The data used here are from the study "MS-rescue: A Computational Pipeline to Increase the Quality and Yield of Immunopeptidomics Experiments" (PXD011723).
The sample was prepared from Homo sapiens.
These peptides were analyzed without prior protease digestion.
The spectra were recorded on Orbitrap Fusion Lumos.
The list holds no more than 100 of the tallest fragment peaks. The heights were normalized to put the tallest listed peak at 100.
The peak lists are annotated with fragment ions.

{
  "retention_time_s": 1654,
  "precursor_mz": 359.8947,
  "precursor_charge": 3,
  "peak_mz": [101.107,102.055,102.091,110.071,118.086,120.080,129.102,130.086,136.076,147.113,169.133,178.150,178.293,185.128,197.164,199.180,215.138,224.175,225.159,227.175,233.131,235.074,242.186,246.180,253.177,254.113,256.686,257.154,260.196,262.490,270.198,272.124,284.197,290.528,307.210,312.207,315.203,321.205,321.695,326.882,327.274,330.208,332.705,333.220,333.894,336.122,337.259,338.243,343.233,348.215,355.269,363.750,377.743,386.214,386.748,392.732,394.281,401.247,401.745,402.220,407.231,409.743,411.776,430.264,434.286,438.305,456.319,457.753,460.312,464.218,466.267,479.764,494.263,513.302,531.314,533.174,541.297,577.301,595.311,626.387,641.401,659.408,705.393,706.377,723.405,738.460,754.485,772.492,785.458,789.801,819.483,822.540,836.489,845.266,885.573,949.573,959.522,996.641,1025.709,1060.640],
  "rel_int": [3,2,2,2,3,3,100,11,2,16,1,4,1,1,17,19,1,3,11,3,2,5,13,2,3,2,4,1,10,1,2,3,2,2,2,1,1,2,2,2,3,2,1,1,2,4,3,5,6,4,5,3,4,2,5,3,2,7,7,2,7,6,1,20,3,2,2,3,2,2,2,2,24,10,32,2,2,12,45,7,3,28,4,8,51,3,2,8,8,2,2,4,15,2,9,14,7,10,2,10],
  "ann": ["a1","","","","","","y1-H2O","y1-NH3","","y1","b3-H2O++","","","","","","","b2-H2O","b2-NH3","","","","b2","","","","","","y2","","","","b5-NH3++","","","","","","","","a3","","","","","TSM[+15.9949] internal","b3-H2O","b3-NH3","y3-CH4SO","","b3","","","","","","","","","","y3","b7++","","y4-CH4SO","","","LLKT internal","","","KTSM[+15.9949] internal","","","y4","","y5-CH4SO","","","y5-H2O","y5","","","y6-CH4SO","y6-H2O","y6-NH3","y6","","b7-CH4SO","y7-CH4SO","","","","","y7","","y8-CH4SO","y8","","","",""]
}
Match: KLLKTSM[+15.9949]LK (prob. 99%)
Mods: oxidation on M7 | Chemical formula: C48H92N12O13S | Precursor error: -0.4 ppm | Cleavages seen: 8 of 8 | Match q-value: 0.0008 | Organism: Homo sapiens | Order not fixed by the main ion series: none